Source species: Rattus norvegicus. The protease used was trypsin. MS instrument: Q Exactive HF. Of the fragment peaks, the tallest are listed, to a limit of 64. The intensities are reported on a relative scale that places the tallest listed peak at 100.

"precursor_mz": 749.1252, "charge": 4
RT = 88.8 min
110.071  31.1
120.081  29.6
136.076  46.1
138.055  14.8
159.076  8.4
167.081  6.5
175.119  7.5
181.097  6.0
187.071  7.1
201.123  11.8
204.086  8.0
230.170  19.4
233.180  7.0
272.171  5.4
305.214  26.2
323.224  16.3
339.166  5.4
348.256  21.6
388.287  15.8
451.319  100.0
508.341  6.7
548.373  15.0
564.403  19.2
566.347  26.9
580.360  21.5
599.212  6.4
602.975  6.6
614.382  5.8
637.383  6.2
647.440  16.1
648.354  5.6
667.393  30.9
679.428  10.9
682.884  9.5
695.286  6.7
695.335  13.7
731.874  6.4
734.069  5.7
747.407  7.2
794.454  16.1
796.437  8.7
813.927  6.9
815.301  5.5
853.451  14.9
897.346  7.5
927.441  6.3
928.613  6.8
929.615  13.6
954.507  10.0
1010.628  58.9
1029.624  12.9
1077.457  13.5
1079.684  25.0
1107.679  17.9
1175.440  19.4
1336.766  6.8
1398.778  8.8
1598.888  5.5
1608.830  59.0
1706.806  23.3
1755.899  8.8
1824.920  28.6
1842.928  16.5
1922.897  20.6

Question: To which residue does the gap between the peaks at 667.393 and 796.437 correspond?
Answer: gap=129.044; residue=glutamate (E); residue mass=129.043

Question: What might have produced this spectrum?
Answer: (+304.21)-GFK(+304.21)S(+79.97)PPC(+57.02)EDFSVTGESEK(+304.21) (secure, 99%)

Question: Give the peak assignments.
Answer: y1 451.319 | y2 580.360 | y3 667.393 | y4 796.437 | y5 853.451 | y6 954.507 | b7^2 731.874 | b9 1706.806 | b10^2 927.441 | b4-H3PO4 1010.628 | b5-H3PO4 1107.679 | b7-H3PO4^2 682.884 | b8-H3PO4^2 747.407 | b9-H3PO4 1608.830 | b10-H3PO4 1755.899 | b11-H3PO4 1842.928 | b11-H2O 1922.897 | int. TG 159.076 | int. GE 187.071 | int. VT 201.123 | int. PPC(+57.02)ED 599.212 | imm. F 120.081 | tag ion 305.214

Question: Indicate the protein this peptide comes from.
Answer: Microtubule-associated protein 1A (Map1a, P34926), residues 904 to 921; number of other genes with the same peptide: 2.